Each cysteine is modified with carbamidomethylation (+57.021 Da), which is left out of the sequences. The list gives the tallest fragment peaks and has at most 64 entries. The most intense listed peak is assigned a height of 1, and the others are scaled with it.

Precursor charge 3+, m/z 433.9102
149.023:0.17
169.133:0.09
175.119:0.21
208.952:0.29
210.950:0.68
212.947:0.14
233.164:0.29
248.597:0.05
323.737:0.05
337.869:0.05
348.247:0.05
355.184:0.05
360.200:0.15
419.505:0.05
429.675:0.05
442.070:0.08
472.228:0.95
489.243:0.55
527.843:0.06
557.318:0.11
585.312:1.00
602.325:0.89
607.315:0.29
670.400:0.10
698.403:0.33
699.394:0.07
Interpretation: RWEIIIENAR
Estimated confidence: firm
Calculated mass: 1298.7095 Da; Error: -0.6 ppm; Bonds covered: 6 of 9; Species: Caenorhabditis elegans; Precursor neutral mass: 1298.709 Da; Residues the ladder does not order: R1-E3, N8-A9
Annotation: [(175.119, "y1"), (360.200, "y3"), (489.243, "y4"), (602.325, "y5"), (472.228, "b3"), (585.312, "b4"), (698.403, "b5"), (557.318, "a4"), (670.400, "a5")]

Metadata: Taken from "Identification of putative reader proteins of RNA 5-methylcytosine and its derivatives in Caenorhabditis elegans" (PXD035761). Sample origin: Caenorhabditis elegans. Recorded for this sample: material: whole worm lysate, RNA bait pulldown; time: gravid adult; medium: NGM plates with E. coli HB101. Peptides were generated by digestion with trypsin. MS instrument: Q Exactive. Note that fragments of known charge are reported as if singly charged.